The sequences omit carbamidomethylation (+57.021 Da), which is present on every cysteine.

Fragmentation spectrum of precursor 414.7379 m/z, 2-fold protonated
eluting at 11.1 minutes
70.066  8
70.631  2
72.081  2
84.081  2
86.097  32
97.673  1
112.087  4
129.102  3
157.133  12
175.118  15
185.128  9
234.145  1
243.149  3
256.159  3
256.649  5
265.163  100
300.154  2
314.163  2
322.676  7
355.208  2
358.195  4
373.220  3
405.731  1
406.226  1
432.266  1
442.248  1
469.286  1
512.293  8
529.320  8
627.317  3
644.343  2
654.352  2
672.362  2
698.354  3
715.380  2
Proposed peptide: LADPTRR (prob. 95%)
Mass error: -0.1 ppm
Neutral mass: 827.461 Da
Order not shown by the fragments: T5-R6
Interpreted peaks: y_1 at 175.118; y_3 at 432.266; y_4 at 529.320; y_4 2+ at 265.163; y_5 at 644.343; y_5 2+ at 322.676; y_6 at 715.380; y_6 2+ at 358.195; b_2 at 185.128; b_3 at 300.154; b_6 at 654.352; y_4-NH3 at 512.293; y_4-H2O 2+ at 256.159; y_4-NH3 2+ at 256.649; y_5-NH3 at 627.317; y_5-NH3 2+ at 314.163; y_6-NH3 at 698.354; a_2 at 157.133; precursor-H2O 2+ at 405.731; precursor-NH3 2+ at 406.226; internal PTR at 355.208; P immonium at 70.066; L/I immonium at 86.097; R-NH3 immonium at 112.087

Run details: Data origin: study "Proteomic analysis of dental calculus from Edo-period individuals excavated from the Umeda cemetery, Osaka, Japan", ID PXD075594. Sample source (organism): Homo sapiens. Sample conditions: material: dental calculus (archaeological). Digestion enzyme: trypsin. Recorded with HCD fragmentation (instrument: Q Exactive Plus).